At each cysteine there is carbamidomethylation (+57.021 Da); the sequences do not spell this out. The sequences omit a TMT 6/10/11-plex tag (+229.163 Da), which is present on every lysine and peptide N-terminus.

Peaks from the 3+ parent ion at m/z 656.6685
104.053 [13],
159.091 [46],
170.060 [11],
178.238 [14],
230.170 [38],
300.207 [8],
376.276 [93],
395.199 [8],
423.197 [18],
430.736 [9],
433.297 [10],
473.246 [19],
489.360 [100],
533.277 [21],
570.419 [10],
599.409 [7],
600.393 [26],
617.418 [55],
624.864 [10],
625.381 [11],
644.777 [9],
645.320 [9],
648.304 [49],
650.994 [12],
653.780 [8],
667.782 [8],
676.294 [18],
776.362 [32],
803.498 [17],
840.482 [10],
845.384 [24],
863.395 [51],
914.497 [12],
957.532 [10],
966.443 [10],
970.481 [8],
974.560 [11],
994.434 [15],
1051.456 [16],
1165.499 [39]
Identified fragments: 376.276 y1 +K, 489.360 y2 +I, 617.418 y3 +Q, 803.498 y4 +W, 974.560 y6 +GN, 533.277 b3 +SSE, 648.304 b4 +D, 776.362 b5 +Q, 863.395 b6 +S, 994.434 b7 +M, 1051.456 b8 +G, 1165.499 b9 +N, 599.409 y3-H2O, 600.393 y3-NH3, 957.532 y6-NH3, 845.384 b6-H2O, 966.443 a7, 650.994 parent-NH3(3+), 104.053 imm. M, 159.091 imm. W, 230.170 whole tag
Leading candidate: SSEDQSMGNWQIK (prob. 99%)
Calculated monoisotopic mass: 1966.9824 Da
Precursor mass error: +0.6 ppm
Share of listed intensity explained: 77%
Bond coverage: 10 of 12
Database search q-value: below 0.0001
Source protein: Lamin A/C (LMNA, A0ABI7X951)
Taxon: Felis catus
Order taken from the database: S1-E3

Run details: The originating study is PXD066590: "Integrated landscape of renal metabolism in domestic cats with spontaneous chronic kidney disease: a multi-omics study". Sample source (organism): Felis catus. Recorded for this sample: material: kidney medulla. Enzyme: trypsin. The instrument was Orbitrap Fusion Lumos.